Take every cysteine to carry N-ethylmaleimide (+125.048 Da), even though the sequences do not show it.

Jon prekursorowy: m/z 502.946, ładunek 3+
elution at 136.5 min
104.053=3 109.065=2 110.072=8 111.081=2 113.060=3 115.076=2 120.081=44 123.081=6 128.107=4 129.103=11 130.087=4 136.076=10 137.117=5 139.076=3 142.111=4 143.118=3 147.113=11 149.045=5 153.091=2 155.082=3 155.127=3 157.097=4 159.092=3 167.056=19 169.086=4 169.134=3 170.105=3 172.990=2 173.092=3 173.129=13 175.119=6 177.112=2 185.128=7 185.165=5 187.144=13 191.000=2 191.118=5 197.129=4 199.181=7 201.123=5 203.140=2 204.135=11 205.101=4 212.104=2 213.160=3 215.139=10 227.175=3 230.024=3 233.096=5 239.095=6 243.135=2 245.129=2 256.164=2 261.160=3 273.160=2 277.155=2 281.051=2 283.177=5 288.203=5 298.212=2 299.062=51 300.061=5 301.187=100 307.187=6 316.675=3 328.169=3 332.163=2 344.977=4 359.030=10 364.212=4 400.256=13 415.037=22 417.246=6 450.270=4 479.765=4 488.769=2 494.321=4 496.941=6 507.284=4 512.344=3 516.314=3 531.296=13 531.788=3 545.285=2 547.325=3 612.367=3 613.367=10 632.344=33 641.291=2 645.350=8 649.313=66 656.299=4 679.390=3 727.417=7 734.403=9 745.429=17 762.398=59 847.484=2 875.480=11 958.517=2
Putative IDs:
1) RMVDFLLTMVPGK [99%]
PTMs: none | Molecular formula: C68H115N17O17S2 | Calculated mass: 1505.8098 Da | Explained intensity: 60% | Backbone bonds with an ion: 8 of 12 | Protein's organism: Drosophila melanogaster | Precursor neutral mass: 1505.816 Da | Order not fixed by the main ion series: R1-F5
Explained peaks:
immonium M 104.053
immonium F 120.081
y1-H2O 129.103
y1-NH3 130.087
y1 147.113
PG internal 155.082
VP-CO internal 169.134
LT-CO internal 187.144
VP internal 197.129
LL-CO internal 199.181
y2 204.135
TM-CO internal 205.101
LT internal 215.139
LL internal 227.175
TM internal 233.096
FL internal 261.160
y3-H2O 283.177
y3 301.187
y6^2 316.675
MVP internal 328.169
TMV internal 332.163
y7-H2O^2 364.212
y4 400.256
b8-H2O^2 479.765
b8^2 488.769
p-H2O^3 496.941
y5 531.296
b9-H2O^2 545.285
y6 632.344
b5 649.313
y7-H2O 727.417
a6 734.403
y7 745.429
b6 762.398
a7 847.484
b7 875.480
b8-H2O 958.517

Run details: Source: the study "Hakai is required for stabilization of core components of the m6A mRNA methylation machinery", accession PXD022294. The biological material was derived from Drosophila melanogaster. Conditions of this sample: strain: S2R+; material: cells; silac mix: Hakai knockdown (heavy) vs lacZ control knockdown (light), forward. The sample was digested using trypsin. The peptide ions were fragmented by HCD; the mass spectrometer was Q Exactive Plus.